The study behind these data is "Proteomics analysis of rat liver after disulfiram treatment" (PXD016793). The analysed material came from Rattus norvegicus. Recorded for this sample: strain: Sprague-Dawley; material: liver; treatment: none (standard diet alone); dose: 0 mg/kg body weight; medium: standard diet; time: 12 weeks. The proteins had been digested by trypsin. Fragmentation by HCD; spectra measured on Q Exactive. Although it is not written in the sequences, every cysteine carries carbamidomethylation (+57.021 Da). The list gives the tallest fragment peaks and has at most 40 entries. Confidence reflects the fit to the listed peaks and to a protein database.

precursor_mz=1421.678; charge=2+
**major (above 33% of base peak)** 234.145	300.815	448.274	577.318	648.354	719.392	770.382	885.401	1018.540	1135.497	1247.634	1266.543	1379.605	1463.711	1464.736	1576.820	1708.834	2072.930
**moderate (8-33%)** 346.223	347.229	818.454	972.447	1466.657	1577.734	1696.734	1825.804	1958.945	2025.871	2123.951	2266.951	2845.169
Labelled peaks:
* 234.145 = y2 +SK
* 347.229 = y3 +L
* 448.274 = y4 +T
* 577.318 = y5 +E
* 648.354 = y6 +A
* 719.392 = y7 +A
* 818.454 = y8 +V
* 1018.540 = y10 +AE
* 1247.634 = y12 +TQ
* 1463.711 = y14 +SE
* 1576.820 = y15 +L
* 2072.930 = y19
* 770.382 = b6
* 885.401 = b7 +D
* 972.447 = b8 +S
* 1135.497 = b9 +Y
* 1266.543 = b10 +M
* 1379.605 = b11 +L
* 1466.657 = b12 +S
* 1696.734 = b14 +ET
* 2123.951 = b18
Sequence: LLQDYHDSYMLSETQAEVAAETLSK
ID confidence: firm
Modified residues: none
Calculated monoisotopic mass: 2841.3379 Da
Explained intensity: 75%
Bonds covered: 17 of 24
Residues the ladder does not order: L1-H6, A16-E17, S24-K25